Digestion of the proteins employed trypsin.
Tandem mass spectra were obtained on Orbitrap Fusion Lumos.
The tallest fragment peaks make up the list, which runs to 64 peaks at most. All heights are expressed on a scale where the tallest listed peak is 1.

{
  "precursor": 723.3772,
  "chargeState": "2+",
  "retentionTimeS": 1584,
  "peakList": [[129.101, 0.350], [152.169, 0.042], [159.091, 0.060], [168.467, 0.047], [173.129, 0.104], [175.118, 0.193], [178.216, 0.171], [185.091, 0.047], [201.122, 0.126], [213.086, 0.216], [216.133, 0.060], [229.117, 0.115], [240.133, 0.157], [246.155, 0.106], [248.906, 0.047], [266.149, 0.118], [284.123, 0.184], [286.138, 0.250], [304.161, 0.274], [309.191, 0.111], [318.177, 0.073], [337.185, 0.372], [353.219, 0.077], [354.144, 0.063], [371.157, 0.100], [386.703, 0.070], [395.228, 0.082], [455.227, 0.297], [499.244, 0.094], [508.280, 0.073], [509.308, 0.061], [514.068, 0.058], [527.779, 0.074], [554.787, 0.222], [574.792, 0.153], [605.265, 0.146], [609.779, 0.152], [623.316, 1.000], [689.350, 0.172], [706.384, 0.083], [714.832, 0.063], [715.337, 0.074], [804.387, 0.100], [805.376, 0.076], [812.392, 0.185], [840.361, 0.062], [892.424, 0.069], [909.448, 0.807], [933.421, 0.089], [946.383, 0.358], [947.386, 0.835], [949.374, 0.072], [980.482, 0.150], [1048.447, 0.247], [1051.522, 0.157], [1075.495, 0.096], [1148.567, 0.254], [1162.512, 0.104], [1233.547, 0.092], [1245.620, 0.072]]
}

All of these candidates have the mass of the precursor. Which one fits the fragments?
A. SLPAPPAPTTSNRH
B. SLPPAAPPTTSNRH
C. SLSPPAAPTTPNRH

B, that is, SLPPAAPPTTSNRH. b and y ions matched in the spectrum: 8 for A, 12 for B and 3 for C.

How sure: 0.99
Peak labels:
  715.337 y6
  812.392 y7
  909.448 y8
  455.227 y8 2+
  980.482 y9
  1051.522 y10
  1148.567 y11
  574.792 y11 2+
  1245.620 y12
  623.316 y12 2+
  201.122 b2
  395.228 b4
  892.424 y8-NH3
  173.129 a2
  240.133 int. PAA
  266.149 int. PPA
  337.185 int. PPAA